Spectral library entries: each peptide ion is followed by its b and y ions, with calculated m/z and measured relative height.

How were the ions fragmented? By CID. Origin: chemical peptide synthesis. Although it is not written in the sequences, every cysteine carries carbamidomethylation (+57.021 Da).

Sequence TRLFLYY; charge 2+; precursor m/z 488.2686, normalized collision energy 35
ion at 182.081, 46 <y1>
ion at 258.156, 4 <b2>
ion at 345.145, 36 <y2>
ion at 371.240, 2 <b3>
ion at 397.732, 17 <b6^2>
ion at 458.229, 8 <y3>
ion at 518.309, 11 <b4>
ion at 605.297, 1 <y4>
ion at 631.393, 42 <b5>
ion at 718.381, 5 <y5>
ion at 794.456, 100 <b6>

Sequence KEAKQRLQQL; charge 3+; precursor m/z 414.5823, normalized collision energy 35
ion at 132.102, 7 <y1>
ion at 260.160, 4 <y2>
ion at 329.182, 2 <b3>
ion at 371.222, 38 <b6^2>
ion at 388.219, 29 <y3>
ion at 427.764, 7 <b7^2>
ion at 457.277, 4 <b4>
ion at 491.793, 38 <b8^2>
ion at 492.801, 13 <y8^2>
ion at 555.823, 100 <b9^2>
ion at 557.322, 47 <y9^2>

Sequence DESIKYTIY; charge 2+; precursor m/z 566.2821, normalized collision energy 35
ion at 182.081, 31 <y1>
ion at 245.077, 9 <b2>
ion at 295.165, 6 <y2>
ion at 332.109, 4 <b3>
ion at 419.203, 1 <b7^2>
ion at 445.193, 5 <b4>
ion at 475.745, 11 <b8^2>
ion at 687.371, 16 <y5>
ion at 736.351, 2 <b6>
ion at 800.455, 4 <y6>
ion at 837.399, 11 <b7>
ion at 887.487, 19 <y7>
ion at 950.483, 100 <b8>

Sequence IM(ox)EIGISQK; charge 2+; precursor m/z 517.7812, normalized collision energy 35
ion at 261.127, 18 <b2>
ion at 275.171, 2 <y2>
ion at 362.203, 30 <y3>
ion at 390.169, 18 <b3>
ion at 461.239, 25 <y8^2>
ion at 475.287, 11 <y4>
ion at 503.253, 18 <b4>
ion at 532.309, 39 <y5>
ion at 560.275, 5 <b5>
ion at 645.393, 25 <y6>
ion at 673.359, 15 <b6>
ion at 774.436, 100 <y7>
ion at 888.450, 4 <b8>
ion at 921.471, 11 <y8>